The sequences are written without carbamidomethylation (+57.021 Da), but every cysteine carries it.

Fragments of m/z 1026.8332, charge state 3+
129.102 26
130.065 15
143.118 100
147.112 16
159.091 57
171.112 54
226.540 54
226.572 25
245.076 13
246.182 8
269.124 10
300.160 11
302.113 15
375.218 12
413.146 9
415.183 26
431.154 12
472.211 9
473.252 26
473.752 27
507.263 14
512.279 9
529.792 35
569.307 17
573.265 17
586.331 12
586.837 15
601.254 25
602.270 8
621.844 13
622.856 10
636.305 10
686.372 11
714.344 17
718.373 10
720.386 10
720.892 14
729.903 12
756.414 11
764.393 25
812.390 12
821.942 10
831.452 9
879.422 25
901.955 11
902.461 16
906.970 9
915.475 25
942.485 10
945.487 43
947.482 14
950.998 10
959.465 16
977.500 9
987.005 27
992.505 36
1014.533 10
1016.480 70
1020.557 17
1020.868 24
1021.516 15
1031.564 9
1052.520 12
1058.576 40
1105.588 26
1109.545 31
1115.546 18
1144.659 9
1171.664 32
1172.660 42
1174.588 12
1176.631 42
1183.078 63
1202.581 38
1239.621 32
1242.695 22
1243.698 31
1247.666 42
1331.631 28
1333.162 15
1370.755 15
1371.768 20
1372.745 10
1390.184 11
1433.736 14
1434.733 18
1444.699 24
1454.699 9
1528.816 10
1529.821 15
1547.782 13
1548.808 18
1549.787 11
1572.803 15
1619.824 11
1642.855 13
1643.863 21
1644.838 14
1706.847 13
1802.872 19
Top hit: GIEDWLFNMGITEKLESVGFNEGHVEK, 0.99
Mods: none
Elemental formula: C138H208N34O44S
Calculated mass: 3077.4804 Da
Mass error: -0.9 ppm
Explained intensity: 42%
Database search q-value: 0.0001
Protein match: Alcohol dehydrogenase, class IV (Ferpe_1767, H9UE77)
Protein positions: 338-364
Organism: Fervidobacterium pennivorans
Precursor neutral mass: 3077.478 Da
Residues the ladder does not order: G1-I2, G10-I11, T12-E13, N21-E22, V25-E26
Peaks accounted for:
147.112,y1
375.218,y3
512.279,y4
569.307,y5
812.390,y7
959.465,y8
1016.480,y9
1115.546,y10
1202.581,y11
1331.631,y12
1444.699,y13
1572.803,y14
1802.872,y16
901.955,y16++
987.005,y18++
1052.520,y19++
1109.545,y20++
1183.078,y21++
1239.621,y22++
1390.184,y24++
1454.699,y25++
171.112,b2
300.160,b3
415.183,b4
601.254,b5
714.344,b6
129.102,y1-H2O
1174.588,y21-NH3++
143.118,a2
573.265,a5
413.146,internal EDW-H2O
431.154,internal EDW
159.091,immonium W
902.461,y16++ isotope

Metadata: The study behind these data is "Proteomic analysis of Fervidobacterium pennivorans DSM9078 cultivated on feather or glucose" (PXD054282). In terms of species, the sample is from Fervidobacterium pennivorans DSM 9078. Proteins were extracted by bead-beating, briefly run into SDS-PAGE as a single band, alkylated and digested with trypsin. Peptides were analysed on an Orbitrap Exploris 480 in data-dependent mode and quantified by spectral counting. Sample details: strain: DSM 9078; genome: CP003260. Protein digestion was performed with trypsin. Spectra from Orbitrap Exploris 480.